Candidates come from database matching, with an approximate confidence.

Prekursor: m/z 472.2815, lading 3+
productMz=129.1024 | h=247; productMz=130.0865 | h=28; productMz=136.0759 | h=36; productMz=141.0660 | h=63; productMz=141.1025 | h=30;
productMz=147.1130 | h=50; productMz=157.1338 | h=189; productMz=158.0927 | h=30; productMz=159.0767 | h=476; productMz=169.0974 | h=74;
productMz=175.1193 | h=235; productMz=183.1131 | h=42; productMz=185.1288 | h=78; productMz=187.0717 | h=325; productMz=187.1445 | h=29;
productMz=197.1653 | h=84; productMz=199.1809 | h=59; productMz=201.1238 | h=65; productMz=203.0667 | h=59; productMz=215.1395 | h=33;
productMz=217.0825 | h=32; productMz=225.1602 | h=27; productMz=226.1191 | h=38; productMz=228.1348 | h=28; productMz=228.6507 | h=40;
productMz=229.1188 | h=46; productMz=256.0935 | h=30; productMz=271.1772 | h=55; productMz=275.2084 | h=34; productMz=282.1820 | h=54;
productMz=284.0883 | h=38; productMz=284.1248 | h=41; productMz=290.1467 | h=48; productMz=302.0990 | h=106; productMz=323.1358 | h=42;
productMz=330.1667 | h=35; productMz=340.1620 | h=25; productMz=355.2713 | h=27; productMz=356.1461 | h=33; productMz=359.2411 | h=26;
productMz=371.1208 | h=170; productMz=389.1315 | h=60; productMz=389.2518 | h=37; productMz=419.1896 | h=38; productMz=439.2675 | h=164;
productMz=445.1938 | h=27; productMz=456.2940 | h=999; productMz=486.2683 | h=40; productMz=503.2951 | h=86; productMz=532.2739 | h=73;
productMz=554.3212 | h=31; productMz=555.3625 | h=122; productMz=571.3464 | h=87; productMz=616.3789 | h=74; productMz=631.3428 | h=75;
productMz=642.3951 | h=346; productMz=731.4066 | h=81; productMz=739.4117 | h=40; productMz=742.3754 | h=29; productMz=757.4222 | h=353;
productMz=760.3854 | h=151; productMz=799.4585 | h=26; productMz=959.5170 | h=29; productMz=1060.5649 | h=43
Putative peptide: KIITDLDLNNKK 45%; or KLITDLDLNNKK 45%
Assignments, taking the likeliest candidate: y1-H2O 129.1024, y1-NH3 130.0865, y1 147.1130, b2-NH3 225.1602, y2 275.2084, b3 355.2713, y3 389.2518, y4-NH3 486.2683, y4 503.2951, b5-NH3 554.3212, b5 571.3464, y5 616.3789, y6 731.4066, b7 799.4585, y8 959.5170, y9 1060.5649
Probably co-isolated: DADSVPALR (2+, m/z 472.25): y1 175.1193, b2 187.0717, b3 302.0990, y3 359.2411, b4 389.1315, y4 456.2940, y5 555.3625, y6 642.3951, y7 757.4222

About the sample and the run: Origin (species): Fusobacterium nucleatum subsp. nucleatum ATCC 23726. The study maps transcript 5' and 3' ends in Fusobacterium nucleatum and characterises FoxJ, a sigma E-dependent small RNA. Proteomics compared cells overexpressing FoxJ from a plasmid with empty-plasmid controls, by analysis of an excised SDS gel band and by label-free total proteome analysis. Digestion: trypsin. Instrument used: Orbitrap Fusion. Fragmentation used: HCD.